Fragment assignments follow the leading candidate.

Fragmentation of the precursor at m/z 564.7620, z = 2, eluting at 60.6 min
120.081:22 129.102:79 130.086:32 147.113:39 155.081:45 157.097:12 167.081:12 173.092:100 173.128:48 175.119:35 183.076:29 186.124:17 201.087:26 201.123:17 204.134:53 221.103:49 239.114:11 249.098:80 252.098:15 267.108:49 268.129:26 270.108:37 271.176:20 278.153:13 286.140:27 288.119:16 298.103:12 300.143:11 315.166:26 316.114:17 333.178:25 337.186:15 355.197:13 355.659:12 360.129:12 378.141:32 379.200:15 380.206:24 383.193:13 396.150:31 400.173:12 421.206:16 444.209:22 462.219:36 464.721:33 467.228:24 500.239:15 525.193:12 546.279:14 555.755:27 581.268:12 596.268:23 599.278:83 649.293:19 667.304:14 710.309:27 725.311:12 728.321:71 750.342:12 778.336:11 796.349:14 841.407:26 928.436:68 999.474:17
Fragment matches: 147.113 = y1 +K; 204.134 = y2 +G; 333.178 = y3 +E; 462.219 = y4 +E; 599.278 = y5 +H; 300.143 = y5(2+); 728.321 = y6 +E; 841.407 = y7 +L; 421.206 = y7(2+); 928.436 = y8 +S; 464.721 = y8(2+); 999.474 = y9 +A; 500.239 = y9(2+); 201.087 = b2 +EA; 288.119 = b3 +S; 667.304 = b6 +LEH; 796.349 = b7 +E; 129.102 = y1-H2O; 130.086 = y1-NH3; 186.124 = y2-H2O; 315.166 = y3-H2O; 444.209 = y4-H2O; 581.268 = y5-H2O; 710.309 = y6-H2O; 355.659 = y6-H2O(2+); 183.076 = b2-H2O; 270.108 = b3-H2O; 383.193 = b4-H2O; 649.293 = b6-H2O; 778.336 = b7-H2O; 173.092 = a2; 555.755 = prec-H2O(2+); 173.128 = internal-SL-CO; 201.123 = internal-SL; 239.114 = internal-EH-CO; 249.098 = internal-EH-H2O; 267.108 = internal-EH; 298.103 = internal-EEG-H2O; 316.114 = internal-EEG; 378.141 = internal-EHE-H2O; 396.150 = internal-EHE; 467.228 = internal-SLEH; 525.193 = internal-EHEE
ID: EASLEHEEGK (prob. 0.99)
Modifications: none | Formula: C46H73N13O20 | Error: -0.0 ppm | Neutral mass: 1127.509 Da | Residues whose order the peaks leave open: none

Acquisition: The origin of the sample is Homo sapiens. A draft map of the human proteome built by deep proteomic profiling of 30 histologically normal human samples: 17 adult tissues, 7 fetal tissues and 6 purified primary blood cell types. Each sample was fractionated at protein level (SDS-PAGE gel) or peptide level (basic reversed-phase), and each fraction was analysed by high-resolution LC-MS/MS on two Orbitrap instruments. Dissociation method: HCD.